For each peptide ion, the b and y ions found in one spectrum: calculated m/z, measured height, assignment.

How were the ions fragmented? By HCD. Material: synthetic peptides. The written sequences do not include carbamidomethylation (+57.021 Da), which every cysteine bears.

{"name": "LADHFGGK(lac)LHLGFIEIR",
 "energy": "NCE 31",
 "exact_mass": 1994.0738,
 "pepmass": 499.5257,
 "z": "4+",
 "Mz": [175.119,185.128,209.126,288.203,300.152,300.155,417.246,437.214,440.235,471.273,492.785,530.330,549.327,565.982,574.796,584.283,604.325,628.004,659.849,677.398,677.896,706.406,733.383,734.420,779.941,847.504,854.446,898.442,984.562,1097.647],
 "h": [45,19,1,72,1,1,29,4,5,1,21,24,4,44,34,2,22,99,4,9,12,69,7,100,61,51,5,10,12,8],
 "assignment": ["y1","b2","y3++","y2","b8+++","b3","y3","b4","b12+++","y12+++","y8++","y4","y9++","y14+++","b10++","b5","y15+++","y16+++","b12++","y5","y11++","y12++","b13++","y6","y13++","y7","b15++","b8","y8","y9"]}

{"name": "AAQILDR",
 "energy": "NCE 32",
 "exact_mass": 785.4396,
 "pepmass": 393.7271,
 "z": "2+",
 "Mz": [143.081,175.119,258.661,271.140,290.146,322.690,384.224,403.230,497.308,516.314,612.335,644.373,715.410],
 "h": [51,100,2,25,31,9,13,91,1,100,1,52,9],
 "assignment": ["b2","y1","y4++","b3","y2","y5++","b4","y3","b5","y4","b6","y5","y6"]}

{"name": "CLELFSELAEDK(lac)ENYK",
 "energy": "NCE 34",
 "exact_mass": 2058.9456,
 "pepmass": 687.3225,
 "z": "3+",
 "Mz": [147.113,310.176,424.219,553.262,753.378,997.447,1068.484],
 "h": [55,38,48,27,52,87,100],
 "assignment": ["y1","y2","y3","y4","y5","y7","y8"]}

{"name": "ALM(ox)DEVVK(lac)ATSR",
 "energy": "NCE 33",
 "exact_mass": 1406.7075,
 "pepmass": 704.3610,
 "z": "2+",
 "Mz": [175.119,185.128,262.151,332.164,363.199,367.214,434.236,447.191,576.233,634.352,675.302,733.420,774.370,832.489,961.531,974.486,1076.558,1223.594],
 "h": [25,21,9,15,18,2,48,10,10,69,7,100,2,71,44,2,90,17],
 "assignment": ["y1","b2","y2","b3","y3","y6++","y4","b4","b5","y5","b6","y6","b7","y7","y8","b8","y9","y10"]}

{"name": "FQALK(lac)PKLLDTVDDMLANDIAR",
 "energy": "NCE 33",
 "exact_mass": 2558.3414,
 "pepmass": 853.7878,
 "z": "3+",
 "Mz": [175.119,246.156,276.134,347.171,359.240,443.263,460.255,474.267,499.805,588.310,613.861,659.347,664.385,772.431,885.519,894.466,903.472,998.603,1018.499,1050.554,1111.687,1133.526,1142.615,1226.714,1232.594,1333.642,1448.669,1561.753,1656.884,1674.837],
 "h": [51,14,63,44,29,5,15,11,3,32,6,100,7,69,10,6,35,21,35,4,12,99,5,11,21,10,13,6,5,4],
 "assignment": ["y1","y2","b2","b3","y3","b7++","b4","y4","b8++","y5","b10++","y6","b11++","y7","b7","b15++","y8","b8","y9","y18++","b9","y10","y20++","b10","y11","y12","y13","y14","b14","y15"]}

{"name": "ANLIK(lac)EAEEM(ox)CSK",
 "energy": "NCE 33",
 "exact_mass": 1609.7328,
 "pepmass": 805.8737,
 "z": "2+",
 "Mz": [147.113,186.087,299.171,412.255],
 "h": [40,100,93,15],
 "assignment": ["y1","b2","b3","b4"]}